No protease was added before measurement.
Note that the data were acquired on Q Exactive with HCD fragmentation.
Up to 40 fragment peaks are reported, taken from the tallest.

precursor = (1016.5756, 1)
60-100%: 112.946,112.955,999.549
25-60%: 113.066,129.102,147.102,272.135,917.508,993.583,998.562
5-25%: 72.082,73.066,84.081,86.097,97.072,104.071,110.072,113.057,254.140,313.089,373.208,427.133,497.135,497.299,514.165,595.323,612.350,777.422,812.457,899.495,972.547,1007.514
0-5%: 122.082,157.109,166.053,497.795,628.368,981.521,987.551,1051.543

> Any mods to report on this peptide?
No reportable modification.

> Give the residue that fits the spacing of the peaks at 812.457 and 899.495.
Here the gap is 87.038, a match for serine (S) with its residue mass of 87.032.

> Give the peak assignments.
prec-NH3 = 999.55, b2 = 272.14, prec-H2O = 998.56, imm(L/I) = 86.10, b8 = 899.50, b5 = 612.35, imm(V) = 72.08, b7 = 812.46, b5-NH3 = 595.32

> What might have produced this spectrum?
RDQIVTVSV
Match probability: 95%
Close rivals: nothing close

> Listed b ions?
b2, b5, b7 and b8.

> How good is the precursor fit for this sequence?
The mass error is +2.1 ppm, as the calculated m/z is 1016.5735.

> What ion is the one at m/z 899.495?
mz=899.495; ion=b8; description=the first 8 residues (RDQIVTVS), charge 1+

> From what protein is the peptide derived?
Endogenous retrovirus group K member 21 Env polyprotein (ERVK-21, P61565), residues 690 to 698; number of other genes with the same peptide: 7.